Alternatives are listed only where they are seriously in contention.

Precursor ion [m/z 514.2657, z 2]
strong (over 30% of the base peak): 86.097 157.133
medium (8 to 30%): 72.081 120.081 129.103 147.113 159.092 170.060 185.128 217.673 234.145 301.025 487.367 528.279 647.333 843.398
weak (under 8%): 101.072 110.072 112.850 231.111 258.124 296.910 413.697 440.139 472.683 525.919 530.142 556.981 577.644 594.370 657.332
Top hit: LAWEFFSK - very high
Mods: none
Mass error: -0.6 ppm
Share of listed intensity explained: 65%
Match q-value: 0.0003
Observed mass: 1026.517 Da
Labelled peaks: y1 (147.113); y2 (234.145); y4 (528.279); y5 (657.332); y6 (843.398); b2 (185.128); y1-H2O (129.103); y6-NH3++ (413.697); a2 (157.133); internal AW (258.124); imm. L/I (86.097); imm. F (120.081); imm. W (159.092)

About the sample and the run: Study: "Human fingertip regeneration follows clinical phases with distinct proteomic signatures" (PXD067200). The origin of the sample is Homo sapiens. Experimental condition: material: wound fluid; clinical group: fingertip amputation wound; treatment: silicone finger cap. enzyme=trypsin. Mass spectrometer: Q Exactive HF.